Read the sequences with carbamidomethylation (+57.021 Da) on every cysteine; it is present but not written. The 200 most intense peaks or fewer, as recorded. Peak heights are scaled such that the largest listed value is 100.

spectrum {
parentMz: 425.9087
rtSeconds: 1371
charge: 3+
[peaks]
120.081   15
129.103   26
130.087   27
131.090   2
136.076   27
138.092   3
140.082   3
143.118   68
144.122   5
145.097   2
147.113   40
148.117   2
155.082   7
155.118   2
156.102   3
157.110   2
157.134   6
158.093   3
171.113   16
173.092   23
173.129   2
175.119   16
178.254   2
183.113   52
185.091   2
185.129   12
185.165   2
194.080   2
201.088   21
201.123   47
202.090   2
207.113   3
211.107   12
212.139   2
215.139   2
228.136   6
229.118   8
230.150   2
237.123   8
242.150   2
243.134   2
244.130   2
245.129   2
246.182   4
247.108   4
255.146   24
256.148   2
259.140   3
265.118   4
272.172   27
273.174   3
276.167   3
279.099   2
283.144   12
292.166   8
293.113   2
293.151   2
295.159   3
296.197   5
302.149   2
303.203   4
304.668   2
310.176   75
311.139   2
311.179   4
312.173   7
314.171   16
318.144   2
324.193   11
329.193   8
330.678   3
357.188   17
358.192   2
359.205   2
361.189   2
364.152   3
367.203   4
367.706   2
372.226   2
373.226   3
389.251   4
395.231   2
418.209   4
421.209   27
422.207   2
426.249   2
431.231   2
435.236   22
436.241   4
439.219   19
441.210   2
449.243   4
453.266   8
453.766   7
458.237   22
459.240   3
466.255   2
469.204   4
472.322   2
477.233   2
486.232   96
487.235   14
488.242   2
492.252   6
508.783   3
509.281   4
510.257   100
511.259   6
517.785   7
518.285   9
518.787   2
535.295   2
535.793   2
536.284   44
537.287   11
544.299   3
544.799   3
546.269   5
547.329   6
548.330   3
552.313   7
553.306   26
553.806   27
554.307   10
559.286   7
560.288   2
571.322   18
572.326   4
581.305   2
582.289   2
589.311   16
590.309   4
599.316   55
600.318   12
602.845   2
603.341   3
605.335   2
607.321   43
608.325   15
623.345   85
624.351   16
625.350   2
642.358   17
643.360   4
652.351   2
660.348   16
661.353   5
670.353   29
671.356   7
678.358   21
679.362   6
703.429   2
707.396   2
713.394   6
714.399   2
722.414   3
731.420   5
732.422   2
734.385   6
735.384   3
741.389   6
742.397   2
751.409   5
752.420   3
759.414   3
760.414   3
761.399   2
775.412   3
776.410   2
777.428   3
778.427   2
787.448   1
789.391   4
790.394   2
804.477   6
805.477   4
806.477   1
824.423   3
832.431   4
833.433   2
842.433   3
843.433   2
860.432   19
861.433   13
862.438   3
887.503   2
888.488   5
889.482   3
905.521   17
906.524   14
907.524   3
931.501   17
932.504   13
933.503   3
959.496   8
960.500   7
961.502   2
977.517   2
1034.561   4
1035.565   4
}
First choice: AVAETTRPFGVK - 99%
Mods: none
Chemical formula: C57H94N16O17
Calculated mass: 1274.6983 Da
Error: +4.7 ppm
Cleavages seen: 10 of 11
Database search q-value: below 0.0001
Order not shown by the fragments: P8-F9
Annotated peaks: 147.113 [y1 +K], 246.182 [y2 +V], 303.203 [y3 +G], 547.329 [y5 +PF], 703.429 [y6 +R], 804.477 [y7 +T], 905.521 [y8 +T], 453.266 [y8^2+], 1034.561 [y9 +E], 517.785 [y9^2+], 553.306 [y10^2+ +A], 602.845 [y11^2+ +V], 171.113 [b2 +AV], 242.150 [b3 +A], 129.103 [y1-H2O], 130.087 [y1-NH3], 787.448 [y7-NH3], 887.503 [y8-H2O], 888.488 [y8-NH3], 508.783 [y9-H2O^2+], 544.299 [y10-H2O^2+], 143.118 [a2], 120.081 [imm F], 131.090 [y1-NH3 isotope], 144.122 [a2 isotope], 148.117 [y1 isotope], 453.766 [y8^2+ isotope], 509.281 [y9-H2O^2+ isotope], 518.285 [y9^2+ isotope], 518.787 [y9^2+ 2nd isotope], 544.799 [y10-H2O^2+ isotope], 548.330 [y5 isotope], 553.806 [y10^2+ isotope], 554.307 [y10^2+ 2nd isotope], 805.477 [y7 isotope], 806.477 [y7 2nd isotope], 906.524 [y8 isotope], 907.524 [y8 2nd isotope], 1035.565 [y9 isotope]
Further peaks fit a co-eluting peptide: RAEELAATYPR (3+), giving 175.119 [y1], 272.172 [y2], 357.188 [b3], 435.236 [y3], 486.232 [b4], 536.284 [y4], 599.316 [b5], 607.321 [y5], 670.353 [b6], 678.358 [y6], 741.389 [b7], 842.433 [b8]

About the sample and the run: Organism(s): Moorella thermoacetica ATCC 39073. Sample details: strain: ATCC 39073. Peptides were generated by digestion with trypsin. Instrument: Orbitrap Fusion Lumos; fragmentation: HCD.